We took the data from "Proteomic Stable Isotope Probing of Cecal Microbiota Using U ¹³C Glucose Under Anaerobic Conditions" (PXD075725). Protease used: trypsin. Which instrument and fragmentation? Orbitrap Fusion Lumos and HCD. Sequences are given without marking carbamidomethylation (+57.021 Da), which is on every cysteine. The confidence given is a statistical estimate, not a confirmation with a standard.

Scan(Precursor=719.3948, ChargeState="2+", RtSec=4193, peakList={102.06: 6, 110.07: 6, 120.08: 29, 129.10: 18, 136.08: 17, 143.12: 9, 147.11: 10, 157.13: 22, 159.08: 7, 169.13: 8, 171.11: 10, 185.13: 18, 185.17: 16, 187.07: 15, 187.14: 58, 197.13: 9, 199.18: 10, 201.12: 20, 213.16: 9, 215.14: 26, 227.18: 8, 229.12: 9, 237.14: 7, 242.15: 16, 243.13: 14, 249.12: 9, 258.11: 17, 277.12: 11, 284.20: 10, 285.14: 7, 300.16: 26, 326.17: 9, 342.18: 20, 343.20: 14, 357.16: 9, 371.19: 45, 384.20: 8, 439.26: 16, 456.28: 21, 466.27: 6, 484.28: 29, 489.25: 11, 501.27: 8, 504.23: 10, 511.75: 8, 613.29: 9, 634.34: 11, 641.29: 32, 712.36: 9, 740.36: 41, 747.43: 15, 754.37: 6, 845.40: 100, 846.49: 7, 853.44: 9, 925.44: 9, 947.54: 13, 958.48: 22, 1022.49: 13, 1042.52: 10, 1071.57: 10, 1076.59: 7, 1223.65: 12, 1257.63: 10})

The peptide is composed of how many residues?
It has 13 residues.

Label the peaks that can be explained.
102.06 is imm. E, 120.08 is imm. F, 129.10 is y_1-H2O, 147.11 is y_1, 187.14 is a_2, 197.13 is b_2-H2O, 215.14 is b_2, 634.34 is y_6, 747.43 is y_7, 846.49 is y_8, 947.54 is y_9, 1076.59 is y_10, 1223.65 is y_11

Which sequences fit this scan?
TIFETVLSVDSVK [0.99]

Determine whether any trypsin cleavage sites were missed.
No.